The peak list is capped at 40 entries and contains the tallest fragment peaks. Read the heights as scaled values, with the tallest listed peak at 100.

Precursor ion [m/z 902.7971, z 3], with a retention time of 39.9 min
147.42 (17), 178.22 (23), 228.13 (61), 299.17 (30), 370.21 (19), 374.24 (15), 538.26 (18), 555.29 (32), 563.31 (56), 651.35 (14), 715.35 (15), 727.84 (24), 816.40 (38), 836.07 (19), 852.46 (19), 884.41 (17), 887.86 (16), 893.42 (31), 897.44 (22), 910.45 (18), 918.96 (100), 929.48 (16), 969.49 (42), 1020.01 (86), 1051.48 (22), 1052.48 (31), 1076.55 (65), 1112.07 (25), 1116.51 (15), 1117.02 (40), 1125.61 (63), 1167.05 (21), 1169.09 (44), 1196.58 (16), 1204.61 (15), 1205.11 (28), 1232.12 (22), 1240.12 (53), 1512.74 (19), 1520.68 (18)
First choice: VQAANALTTPNLEEEPVITASC[Carbamidomethyl]LHK
Confidence in the match: near certain
Modified residues: carbamidomethylation on C22; Cleavages seen: 12 of 24; Neutral mass: 2705.369 Da; Residues whose order the peaks leave open: V1-Q2, P10-L12, P16-V17, T19-K25
Peak annotations:
  228.13 b2
  299.17 b3
  370.21 b4
  538.26 b6-NH3
  555.29 b6
  563.31 y10^2+
  651.35 b7-NH3
  816.40 y7
  852.46 b9-H2O
  910.45 y16-NH3^2+
  918.96 y16^2+
  929.48 y8
  969.49 y17^2+
  1020.01 y18^2+
  1076.55 y19^2+
  1112.07 y20^2+
  1125.61 y10
  1169.09 y21^2+
  1204.61 y22^2+
  1205.11 y22^2+ iso1
  1240.12 y23^2+
  1512.74 y13

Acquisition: Sample details: run type: standard. The method of fragmentation was HCD. No biological sample was used; the peptides were synthesised.